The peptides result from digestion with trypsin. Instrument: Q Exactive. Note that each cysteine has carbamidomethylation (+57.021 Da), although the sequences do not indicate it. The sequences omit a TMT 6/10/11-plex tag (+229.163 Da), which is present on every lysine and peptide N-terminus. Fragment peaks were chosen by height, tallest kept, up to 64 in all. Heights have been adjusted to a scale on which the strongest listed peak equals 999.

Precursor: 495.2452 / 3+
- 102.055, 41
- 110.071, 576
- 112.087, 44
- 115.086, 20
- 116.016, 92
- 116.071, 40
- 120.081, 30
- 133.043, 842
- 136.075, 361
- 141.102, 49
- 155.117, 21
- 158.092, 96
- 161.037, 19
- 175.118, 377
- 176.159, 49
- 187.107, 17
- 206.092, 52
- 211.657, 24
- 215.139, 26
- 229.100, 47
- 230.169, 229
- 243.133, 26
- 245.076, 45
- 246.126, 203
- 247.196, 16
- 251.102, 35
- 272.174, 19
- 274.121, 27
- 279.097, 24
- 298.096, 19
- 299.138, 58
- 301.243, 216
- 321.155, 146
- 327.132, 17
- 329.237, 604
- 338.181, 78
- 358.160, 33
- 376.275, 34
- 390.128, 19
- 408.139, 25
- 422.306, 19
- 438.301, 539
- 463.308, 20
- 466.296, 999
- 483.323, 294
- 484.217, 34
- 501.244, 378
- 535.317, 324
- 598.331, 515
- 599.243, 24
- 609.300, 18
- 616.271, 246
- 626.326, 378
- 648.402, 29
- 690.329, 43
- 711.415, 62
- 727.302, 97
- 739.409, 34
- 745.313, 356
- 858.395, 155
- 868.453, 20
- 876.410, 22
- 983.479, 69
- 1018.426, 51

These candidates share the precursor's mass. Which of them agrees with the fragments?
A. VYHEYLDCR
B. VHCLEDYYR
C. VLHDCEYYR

Answer: B, VHCLEDYYR. Matches (b and y ions) = 2 for A, 13 for B and 5 for C.

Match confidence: confident
Peak annotations: [(175.118, "y1"), (338.181, "y2"), (501.244, "y3"), (616.271, "y4"), (745.313, "y5"), (858.395, "y6"), (1018.426, "y7"), (329.237, "b1"), (466.296, "b2"), (626.326, "b3"), (739.409, "b4"), (868.453, "b5"), (983.479, "b6"), (158.092, "y1-NH3"), (321.155, "y2-NH3"), (484.217, "y3-NH3"), (599.243, "y4-NH3"), (727.302, "y5-H2O"), (301.243, "a1"), (438.301, "a2"), (598.331, "a3"), (711.415, "a4"), (215.139, "LE-CO internal"), (243.133, "LE internal"), (245.076, "ED internal"), (246.126, "CL-CO internal"), (251.102, "DY-CO internal"), (274.121, "CL internal"), (279.097, "DY internal"), (298.096, "HC internal"), (299.138, "YY-CO internal"), (327.132, "YY internal"), (358.160, "LED internal"), (390.128, "EDY-H2O internal"), (408.139, "EDY internal"), (102.055, "immonium E"), (110.071, "immonium H"), (112.087, "immonium R-NH3"), (133.043, "immonium C(cam)"), (136.075, "immonium Y"), (230.169, "whole tag")]